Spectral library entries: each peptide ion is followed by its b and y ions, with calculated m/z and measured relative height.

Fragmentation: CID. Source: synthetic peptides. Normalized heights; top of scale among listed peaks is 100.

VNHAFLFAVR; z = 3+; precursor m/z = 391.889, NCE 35
173.1159 4 y_3(2+)
175.1190 3 y_1
246.6501 78 y_4(2+)
274.1874 30 y_2
285.1452 7 b_5(2+)
303.1921 16 y_5(2+)
341.6872 54 b_6(2+)
345.2245 85 y_3
376.7263 1 y_6(2+)
415.2214 25 b_7(2+)
422.2146 1 b_4
450.7400 12 b_8(2+)
480.7743 1 y_8(2+)
492.2929 100 y_4
500.2742 2 b_9(2+)
537.7958 7 y_9(2+)
569.2831 15 b_5
605.3770 7 y_5
682.3671 34 b_6
829.4355 3 b_7

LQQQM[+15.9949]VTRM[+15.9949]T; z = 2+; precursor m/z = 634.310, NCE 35
242.1499 15 b_2
267.1009 12 y_2
370.2085 7 b_3
423.2020 40 y_3
498.2671 12 b_4
501.2635 24 b_8(2+)
513.7390 35 y_8(2+)
524.2497 43 y_4
574.7812 100 b_9(2+)
577.7682 13 y_9(2+)
623.3181 19 y_5
645.3025 3 b_5
744.3709 16 b_6
770.3535 19 y_6
845.4186 20 b_7
898.4121 28 y_7
1001.5197 55 b_8
1026.4707 55 y_8
1148.5551 1 b_9

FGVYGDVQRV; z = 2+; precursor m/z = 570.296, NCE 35
205.0972 15 b_2
274.1874 11 y_2
304.1656 34 b_3
402.2459 18 y_3
418.7167 9 y_7(2+)
467.2289 13 b_4
468.2509 23 y_8(2+)
496.7616 8 y_9(2+)
501.3144 16 y_4
511.7563 45 b_9(2+)
524.2504 9 b_5
616.3413 18 y_5
639.2773 8 b_6
673.3628 94 y_6
738.3457 7 b_7
836.4261 100 y_7
866.4043 7 b_8
935.4945 6 y_8
992.5160 6 y_9

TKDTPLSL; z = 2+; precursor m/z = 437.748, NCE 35
132.1019 12 y_1
219.1339 51 y_2
230.1499 16 b_2
328.6843 2 b_6(2+)
332.2180 3 y_3
345.1768 5 b_3
372.2003 30 b_7(2+)
429.2708 100 y_4
446.2245 39 b_4
530.3184 3 y_5
543.2773 2 b_5
645.3454 16 y_6
656.3614 67 b_6
743.3934 48 b_7
773.4404 1 y_7

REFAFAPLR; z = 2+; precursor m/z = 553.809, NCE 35
175.1190 27 y_1
228.6501 4 y_4(2+)
252.6319 1 b_4(2+)
286.1510 8 b_2
288.2030 4 y_2
326.1661 2 b_5(2+)
337.7029 2 y_6(2+)
361.6847 3 b_6(2+)
385.2558 13 y_3
410.2110 5 b_7(2+)
433.2194 8 b_3
456.2929 13 y_4
466.7531 4 b_8(2+)
475.7584 6 y_8(2+)
504.2565 11 b_4
603.3613 14 y_5
651.3250 28 b_5
674.3984 21 y_6
722.3621 100 b_6
819.4148 5 b_7
821.4669 52 y_7
932.4988 69 b_8
950.5094 48 y_8

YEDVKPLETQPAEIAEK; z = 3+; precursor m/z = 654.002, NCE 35
230.6419 1 y_4(2+)
276.1554 4 y_2
293.1132 11 b_2
347.1925 3 y_3
379.2082 24 y_7(2+)
408.1401 5 b_3
443.2375 2 y_8(2+)
460.2766 3 y_4
487.7451 4 b_8(2+)
493.7613 6 y_9(2+)
507.2086 13 b_4
538.2689 8 b_9(2+)
558.2826 3 y_10(2+)
589.3192 13 y_5
602.2982 44 b_10(2+)
614.8246 4 y_11(2+)
635.3035 100 b_5
660.3563 2 y_6
663.3510 3 y_12(2+)
686.3432 2 b_12(2+)
727.3985 9 y_13(2+)
732.3563 2 b_6
750.8644 2 b_13(2+)
757.4091 94 y_7
776.9327 8 y_14(2+)
807.4065 3 b_14(2+)
834.4462 58 y_15(2+)
842.9250 5 b_15(2+)
845.4404 4 b_7
885.4677 3 y_8
898.9675 3 y_16(2+)
907.4464 5 b_16(2+)
974.4829 9 b_8
986.5153 3 y_9
1075.5306 6 b_9
1203.5892 7 b_10

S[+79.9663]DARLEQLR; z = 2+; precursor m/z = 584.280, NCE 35
407.7483 2 y_6(2+)
416.2616 3 y_3
443.2669 100 y_7(2+)
500.7803 13 y_8(2+)
510.1708 1 b_4
545.3042 1 y_4
658.3882 3 y_5

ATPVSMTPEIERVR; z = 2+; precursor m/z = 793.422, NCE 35
274.1874 4 y_2
369.2133 3 b_4
430.2885 13 y_3
449.7589 6 y_7(2+)
456.2453 3 b_5
500.2827 7 y_8(2+)
559.3311 4 y_4
565.8030 4 y_9(2+)
587.2858 3 b_6
609.3190 8 y_10(2+)
656.8319 4 b_12(2+)
658.8532 1 y_11(2+)
672.4152 21 y_5
688.3334 7 b_7
706.3661 3 b_13(2+)
707.3796 100 y_12(2+)
757.9034 10 y_13(2+)
785.3862 77 b_8
898.5105 25 y_7
914.4288 3 b_9
999.5582 11 y_8
1130.5986 3 y_9
1156.5554 3 b_11
1217.6307 10 y_10
1312.6566 4 b_12
1411.7250 13 b_13
1413.7518 3 y_12

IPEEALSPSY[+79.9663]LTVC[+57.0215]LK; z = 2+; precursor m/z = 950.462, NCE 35
340.1867 2 b_3
420.2275 18 y_3
469.2293 4 b_4
519.2960 4 y_4
532.2483 1 y_8(2+)
540.2664 26 b_5
580.7747 5 y_9(2+)
620.3436 7 y_5
624.2907 4 y_10(2+)
653.3505 23 b_6
716.3513 1 y_12(2+)
733.4277 6 y_6
740.3825 13 b_7
780.8726 2 y_13(2+)
837.4352 3 b_8
845.3939 5 y_14(2+)
893.9203 36 y_15(2+)
924.4673 4 b_9
976.4573 4 y_7
1063.4894 4 y_8
1160.5421 93 y_9
1167.4969 4 b_10
1247.5741 100 y_10
1280.5811 5 b_11
1360.6582 19 y_11
1381.6287 1 b_12
1431.6953 12 y_12
1480.6971 7 b_13
1560.7379 2 y_13
1640.7278 2 b_14
1689.7805 2 y_14
1753.8118 3 b_15

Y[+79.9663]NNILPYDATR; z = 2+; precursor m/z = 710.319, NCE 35
347.2037 2 y_3
358.0799 5 b_2
462.2307 3 y_4
472.1228 4 b_3
585.2068 49 b_4
625.2940 2 y_5
698.2909 54 b_5
722.3468 100 y_6
835.4308 57 y_7
948.5149 3 y_8
958.4070 1 b_7
1062.5579 3 y_9
1073.4340 1 b_8
1144.4711 2 b_9
1245.5188 2 b_10

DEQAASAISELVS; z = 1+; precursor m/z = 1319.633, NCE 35
673.2787 2 b_7
786.3629 13 b_8
873.3948 3 b_9
1002.4374 10 b_10
1115.5215 49 b_11
1214.5900 100 b_12

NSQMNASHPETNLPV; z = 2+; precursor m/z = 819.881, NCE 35
328.2231 3 y_3
330.1408 2 b_3
461.1813 2 b_4
543.3137 2 y_5
575.2242 2 b_5
646.2614 3 b_6
655.3139 1 y_12(2+)
656.2728 6 b_12(2+)
712.8148 68 b_13(2+)
719.3432 4 y_13(2+)
733.2933 2 b_7
761.3412 12 b_14(2+)
762.8592 3 y_14(2+)
769.4091 9 y_7
870.3523 8 b_8
906.4680 3 y_8
993.5000 4 y_9
1064.5371 4 y_10
1096.4476 3 b_10
1178.5801 5 y_11
1197.4954 2 b_11
1309.6205 2 y_12
1311.5382 8 b_12
1424.6223 100 b_13